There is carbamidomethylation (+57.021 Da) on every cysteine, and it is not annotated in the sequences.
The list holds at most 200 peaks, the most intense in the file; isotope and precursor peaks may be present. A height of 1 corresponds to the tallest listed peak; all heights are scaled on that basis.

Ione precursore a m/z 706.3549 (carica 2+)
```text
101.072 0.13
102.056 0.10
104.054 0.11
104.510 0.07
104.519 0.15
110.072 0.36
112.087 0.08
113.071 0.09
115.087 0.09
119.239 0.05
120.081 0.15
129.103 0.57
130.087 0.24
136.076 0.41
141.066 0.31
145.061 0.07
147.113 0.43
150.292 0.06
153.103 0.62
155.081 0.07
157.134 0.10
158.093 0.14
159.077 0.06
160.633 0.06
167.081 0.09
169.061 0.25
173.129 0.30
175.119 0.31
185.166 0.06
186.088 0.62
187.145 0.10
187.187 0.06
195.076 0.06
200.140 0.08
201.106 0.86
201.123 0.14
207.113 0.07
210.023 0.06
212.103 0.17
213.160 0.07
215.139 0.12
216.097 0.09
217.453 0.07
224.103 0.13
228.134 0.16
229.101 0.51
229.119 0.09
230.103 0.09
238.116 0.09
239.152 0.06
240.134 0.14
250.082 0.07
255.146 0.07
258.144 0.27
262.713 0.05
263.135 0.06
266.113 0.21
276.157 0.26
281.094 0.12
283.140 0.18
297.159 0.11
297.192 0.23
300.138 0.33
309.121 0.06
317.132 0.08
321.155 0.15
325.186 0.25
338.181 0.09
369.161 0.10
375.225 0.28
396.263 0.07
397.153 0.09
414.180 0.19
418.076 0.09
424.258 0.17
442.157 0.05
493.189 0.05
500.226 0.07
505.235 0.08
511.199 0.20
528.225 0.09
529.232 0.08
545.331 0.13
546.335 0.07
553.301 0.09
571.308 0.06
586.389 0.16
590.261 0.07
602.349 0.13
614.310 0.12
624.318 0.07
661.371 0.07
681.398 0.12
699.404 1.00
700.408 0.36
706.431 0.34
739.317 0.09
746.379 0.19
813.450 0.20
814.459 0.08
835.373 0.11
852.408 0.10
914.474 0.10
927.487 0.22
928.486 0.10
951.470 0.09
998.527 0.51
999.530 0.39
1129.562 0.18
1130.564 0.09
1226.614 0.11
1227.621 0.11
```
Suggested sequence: ANPMANNPGGIVEK [high]
Modified residues: none
Theoretical neutral mass: 1410.6925 Da
Mass error: +1.9 ppm
Share of listed intensity explained: 48%
Bonds covered: 11 of 13
Source protein: Large ribosomal subunit protein uL24 (rplX, Q7WRB2)
Position in protein: 47-60
Species: Bordetella bronchiseptica
Precursor neutral mass: 1410.695 Da
Order not fixed by the main ion series: A1-N2, G10-I11
Peak labels:
y1	147.11
y2	276.16
y3	375.23
y5	545.33
y6	602.35
y7	699.40
y8	813.45
y9	927.49
y10	998.53
y11	1129.56
y12	1226.61
b2	186.09
b3	283.14
b4	414.18
y1-H2O	129.10
y1-NH3	130.09
y2-H2O	258.14
y7-H2O	681.40
b2-NH3	169.06
b3-NH3	266.11
b4-NH3	397.15
a2	158.09
a3	255.15
int. PGG	212.10
int. GGI	228.13
int. PMA	300.14
int. PGGI	325.19
int. PGGIV	424.26
int. PMANN	528.23
int. PGGIVE	553.30
imm E	102.06
imm M	104.05
y5 isotope	546.34
y7 isotope	700.41
y8 isotope	814.46
y9 isotope	928.49
y10 isotope	999.53
y11 isotope	1130.56
y12 isotope	1227.62

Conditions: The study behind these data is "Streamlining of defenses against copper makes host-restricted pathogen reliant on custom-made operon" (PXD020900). The sample was prepared from Bordetella bronchiseptica. Digestion of the proteins employed trypsin. What were the spectra measured on? Q Exactive.